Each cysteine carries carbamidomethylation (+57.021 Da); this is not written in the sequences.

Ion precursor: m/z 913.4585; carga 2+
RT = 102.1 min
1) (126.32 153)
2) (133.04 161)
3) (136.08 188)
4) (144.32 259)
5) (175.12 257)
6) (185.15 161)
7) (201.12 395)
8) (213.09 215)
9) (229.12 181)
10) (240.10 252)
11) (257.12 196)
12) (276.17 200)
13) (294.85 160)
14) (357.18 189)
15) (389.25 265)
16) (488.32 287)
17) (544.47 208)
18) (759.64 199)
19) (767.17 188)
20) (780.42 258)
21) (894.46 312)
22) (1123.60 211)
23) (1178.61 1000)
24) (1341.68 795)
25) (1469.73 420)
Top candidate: DLQQYGNLNYEVITR, almost certain, 99%
Mods: none; Chemical formula: C80H124N22O27; Monoisotopic mass: 1824.9006 Da; Matched intensity: 70%; Bonds covered: 10 of 14; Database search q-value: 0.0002; Protein match: Lymphocyte antigen 75 (LY75, A0A671XYD7); Position in protein: 1389-1403; Organism: Sparus aurata; Measured neutral mass: 1824.902 Da
Annotated peaks: [(175.12, "y1"), (276.17, "y2"), (389.25, "y3"), (488.32, "y4"), (780.42, "y6"), (894.46, "y7"), (1178.61, "y10"), (1341.68, "y11"), (1469.73, "y12"), (229.12, "b2"), (357.18, "b3"), (201.12, "a2"), (257.12, "int QQ"), (136.08, "immonium Y")]

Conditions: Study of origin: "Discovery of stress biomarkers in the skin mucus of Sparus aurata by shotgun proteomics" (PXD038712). Source organism: Sparus aurata. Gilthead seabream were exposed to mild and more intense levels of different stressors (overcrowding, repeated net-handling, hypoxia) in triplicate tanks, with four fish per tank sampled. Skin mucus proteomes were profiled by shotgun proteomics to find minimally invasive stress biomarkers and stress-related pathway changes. The sample: material: skin mucus; treatment: hypoxia. Peptides were produced with trypsin as the protease. Recorded on Q Exactive.